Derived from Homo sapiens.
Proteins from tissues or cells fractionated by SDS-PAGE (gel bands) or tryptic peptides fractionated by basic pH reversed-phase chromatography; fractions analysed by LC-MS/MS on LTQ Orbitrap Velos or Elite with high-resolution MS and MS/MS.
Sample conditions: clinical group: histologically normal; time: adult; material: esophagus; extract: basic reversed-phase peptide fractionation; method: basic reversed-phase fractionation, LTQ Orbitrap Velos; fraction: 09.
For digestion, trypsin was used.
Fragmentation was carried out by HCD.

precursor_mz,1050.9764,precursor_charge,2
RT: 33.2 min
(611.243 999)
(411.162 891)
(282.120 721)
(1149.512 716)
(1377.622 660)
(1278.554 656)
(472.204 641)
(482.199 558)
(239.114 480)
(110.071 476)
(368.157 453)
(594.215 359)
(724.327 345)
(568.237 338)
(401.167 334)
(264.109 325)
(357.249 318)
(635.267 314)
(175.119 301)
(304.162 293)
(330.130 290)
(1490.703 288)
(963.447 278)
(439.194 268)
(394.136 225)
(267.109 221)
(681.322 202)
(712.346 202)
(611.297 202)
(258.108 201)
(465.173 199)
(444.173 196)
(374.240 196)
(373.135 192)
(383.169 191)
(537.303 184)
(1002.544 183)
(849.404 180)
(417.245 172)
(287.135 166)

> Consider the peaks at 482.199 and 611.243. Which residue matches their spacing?
Gap of 129.044 observed, consistent with residue mass 129.043 for glutamate (E).

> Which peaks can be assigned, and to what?
611.243 b_5; 411.162 b_3; 282.120 b_2; 1149.512 y_9; 1377.622 y_11; 1278.554 y_10; 482.199 b_4; 239.114 int. HT; 110.071 imm(H); 724.327 b_6; 264.109 b_2-H2O; 175.119 y_1; 330.130 int. EAE; 1490.703 y_12; 963.447 y_7; 267.109 int. HE; 712.346 y_5; 611.297 y_4; 383.169 a_3; 849.404 y_6

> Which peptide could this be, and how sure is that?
{"[Carbamyl]-THEAEIVEGENHTYC[Carbamidomethyl]IR": "99%"}

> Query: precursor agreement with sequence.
+2.5 ppm, based on a calculated m/z of 1050.9738.

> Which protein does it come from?
Filamin-A (FLNA, P21333), residues 2185 to 2201.